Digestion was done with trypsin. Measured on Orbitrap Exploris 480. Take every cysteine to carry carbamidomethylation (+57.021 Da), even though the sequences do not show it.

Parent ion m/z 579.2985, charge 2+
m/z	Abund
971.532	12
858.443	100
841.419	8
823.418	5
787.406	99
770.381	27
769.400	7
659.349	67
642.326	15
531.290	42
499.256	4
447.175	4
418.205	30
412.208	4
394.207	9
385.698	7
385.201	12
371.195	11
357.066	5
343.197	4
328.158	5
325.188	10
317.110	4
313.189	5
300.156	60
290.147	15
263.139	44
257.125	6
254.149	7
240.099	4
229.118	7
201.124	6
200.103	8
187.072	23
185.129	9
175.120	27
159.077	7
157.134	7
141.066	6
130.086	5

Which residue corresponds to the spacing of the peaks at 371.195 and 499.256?
Gap 128.061: glutamine (Q), residue mass 128.059.

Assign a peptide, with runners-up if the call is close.
ADLAQQLQDR, 0.99

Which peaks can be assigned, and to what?
ion	m/z
internal LA-CO	157.134
a2	159.077
y1	175.120
internal LA	185.129
b2	187.072
internal AQ	200.103
internal DL-CO	201.124
internal DL	229.118
internal QQ	257.125
y2	290.147
b3	300.156
internal LAQ	313.189
a4	343.197
b4	371.195
y6-H2O²⁺	385.201
y6-NH3²⁺	385.698
y6²⁺	394.207
y3	418.205
b5	499.256
y4	531.290
y5-NH3	642.326
y5	659.349
y6-H2O	769.400
y6-NH3	770.381
y6	787.406
y7-NH3	841.419
y7	858.443
y8	971.532

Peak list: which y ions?
y1, y2, y3, y4, y5, y6, y7 and y8.